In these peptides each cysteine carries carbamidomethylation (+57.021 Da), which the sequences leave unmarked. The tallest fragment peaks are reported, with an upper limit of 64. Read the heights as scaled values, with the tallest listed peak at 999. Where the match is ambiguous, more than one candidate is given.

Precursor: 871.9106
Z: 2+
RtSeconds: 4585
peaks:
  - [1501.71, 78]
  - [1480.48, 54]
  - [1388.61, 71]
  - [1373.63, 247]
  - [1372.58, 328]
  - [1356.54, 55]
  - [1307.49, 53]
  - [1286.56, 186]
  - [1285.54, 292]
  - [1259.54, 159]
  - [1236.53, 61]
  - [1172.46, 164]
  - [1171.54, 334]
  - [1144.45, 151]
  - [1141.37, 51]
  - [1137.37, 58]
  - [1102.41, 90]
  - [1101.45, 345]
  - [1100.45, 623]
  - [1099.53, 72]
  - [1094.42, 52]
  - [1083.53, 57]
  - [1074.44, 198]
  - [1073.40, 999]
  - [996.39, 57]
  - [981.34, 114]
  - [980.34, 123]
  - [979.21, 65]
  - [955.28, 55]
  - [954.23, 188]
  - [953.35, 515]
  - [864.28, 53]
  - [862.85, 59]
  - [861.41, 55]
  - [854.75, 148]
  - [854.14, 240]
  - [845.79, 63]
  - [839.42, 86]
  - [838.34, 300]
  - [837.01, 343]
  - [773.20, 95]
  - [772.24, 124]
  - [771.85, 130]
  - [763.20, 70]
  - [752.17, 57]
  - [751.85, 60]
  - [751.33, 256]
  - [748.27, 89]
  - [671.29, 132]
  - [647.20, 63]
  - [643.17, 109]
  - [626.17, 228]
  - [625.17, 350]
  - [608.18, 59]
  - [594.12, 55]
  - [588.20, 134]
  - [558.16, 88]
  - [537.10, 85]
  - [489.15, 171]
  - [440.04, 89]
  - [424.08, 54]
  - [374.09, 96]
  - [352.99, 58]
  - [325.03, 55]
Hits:
#1 EAGLSNAFDSYVDGAVK (prob. 99%)
Modified residues: none | Precursor mass error: -5.3 ppm | Measured neutral mass: 1741.807 Da | Order not shown by the fragments: E1-A2, G3-L4, G14-K17
Ions assigned:
- b4-H2O, 352.99
- y4, 374.09
- b5-H2O, 440.04
- y5, 489.15
- y6, 588.20
- b7-H2O, 625.17
- b7, 643.17
- y7, 751.33
- y15 2+, 771.85
- y8, 838.34
- y8 M+1, 839.42
- precursor-H2O 2+, 862.85
- y9, 953.35
- y9 M+1, 954.23
- y10-NH3, 1083.53
- y10, 1100.45
- y10 M+1, 1101.45
- b11-H2O, 1137.37
- y11, 1171.54
- y11 M+1, 1172.46
- b12-H2O, 1236.53
- y12, 1285.54
- y12 M+1, 1286.56
- y13, 1372.58
- y13 M+1, 1373.63
- b15-NH3, 1480.48

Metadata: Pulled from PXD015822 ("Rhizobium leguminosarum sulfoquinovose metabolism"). Biological source: Rhizobium cf. leguminosarum. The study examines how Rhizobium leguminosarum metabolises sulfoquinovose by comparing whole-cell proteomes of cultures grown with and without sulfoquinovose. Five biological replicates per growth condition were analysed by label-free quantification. The sample: material: whole cell lysate; treatment: sulfoquinovose. The protease here was trypsin. Peptides were fragmented with CID and the spectra were recorded on LTQ Orbitrap Elite. Expect fragment mass errors of up to 0.5 m/z.